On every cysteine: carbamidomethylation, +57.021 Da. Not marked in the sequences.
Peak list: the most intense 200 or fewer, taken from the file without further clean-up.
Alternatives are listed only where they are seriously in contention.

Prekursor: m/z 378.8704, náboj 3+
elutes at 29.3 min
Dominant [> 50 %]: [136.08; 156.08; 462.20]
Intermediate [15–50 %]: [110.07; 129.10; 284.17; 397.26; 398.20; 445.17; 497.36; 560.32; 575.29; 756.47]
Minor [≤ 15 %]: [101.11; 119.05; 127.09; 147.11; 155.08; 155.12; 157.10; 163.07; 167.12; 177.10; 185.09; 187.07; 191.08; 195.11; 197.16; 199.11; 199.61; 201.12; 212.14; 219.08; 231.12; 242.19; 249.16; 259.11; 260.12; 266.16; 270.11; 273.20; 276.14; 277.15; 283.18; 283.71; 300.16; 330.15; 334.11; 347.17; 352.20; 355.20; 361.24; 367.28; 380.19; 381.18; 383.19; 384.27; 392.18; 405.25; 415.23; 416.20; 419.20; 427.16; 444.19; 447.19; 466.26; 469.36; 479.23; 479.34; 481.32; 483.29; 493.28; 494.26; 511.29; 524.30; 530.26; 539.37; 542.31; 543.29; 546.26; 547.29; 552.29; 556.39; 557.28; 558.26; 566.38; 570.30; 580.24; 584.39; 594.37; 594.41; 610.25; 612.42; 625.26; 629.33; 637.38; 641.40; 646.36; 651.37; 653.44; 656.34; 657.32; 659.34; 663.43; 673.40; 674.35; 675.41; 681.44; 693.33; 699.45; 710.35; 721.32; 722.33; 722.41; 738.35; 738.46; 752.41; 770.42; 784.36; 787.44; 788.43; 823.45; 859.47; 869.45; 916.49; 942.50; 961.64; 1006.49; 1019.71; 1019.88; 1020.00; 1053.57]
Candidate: KM(+15.99)ADIYLKH
Est. probability: 99%
Error: -0.8 ppm | Explained intensity: 64% | Bond coverage: 7 of 8 | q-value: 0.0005 | Protein: Tetratricopeptide repeat protein 21B (TTC21B, Q7Z4L5) | Location: 693-701 | Taxon: Homo sapiens | Observed mass: 1133.589 Da | Order not fixed by the main ion series: K1-M2
Assignments: a1 at 101.11, immonium H at 110.07, immonium Y at 136.08, y1 at 156.08, int(AD) at 187.07, int(M(+15.99)A-CO) at 191.08, b2-CH4SO at 212.14, int(M(+15.99)A) at 219.08, int(LK) at 242.19, int(IY-CO) at 249.16, b2-NH3 at 259.11, y2-H2O at 266.16, b2 at 276.14, int(IY) at 277.15, b3-CH4SO at 283.18, y2 at 284.17, int(ADI) at 300.16, b3-NH3 at 330.15, int(M(+15.99)AD) at 334.11, b3 at 347.17, int(DIY) at 392.18, y3 at 397.26, b4-CH4SO at 398.20, int(YLK) at 405.25, b4-H2O at 444.19, b4-NH3 at 445.17, int(M(+15.99)ADI) at 447.19, b4 at 462.20, b5-CH4SO at 511.29, y4-H2O at 542.31, y4-NH3 at 543.29, a5 at 547.29, b5-H2O at 557.28, b5-NH3 at 558.26, y4 at 560.32, b5 at 575.29, y5 at 673.40, b6-CH4SO at 674.35, a6 at 710.35, b6-NH3 at 721.32, b6-NH3 13C at 722.33, b6 at 738.35, y6-H2O at 770.42, b7-CH4SO at 787.44, y6 at 788.43, y7 at 859.47, y8-CH4SO at 942.50

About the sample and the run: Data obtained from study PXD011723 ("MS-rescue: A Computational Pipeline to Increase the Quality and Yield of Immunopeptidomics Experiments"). The sample was sourced from Homo sapiens. There was no protease digestion in this experiment. Mass spectrometer: Orbitrap Fusion Lumos.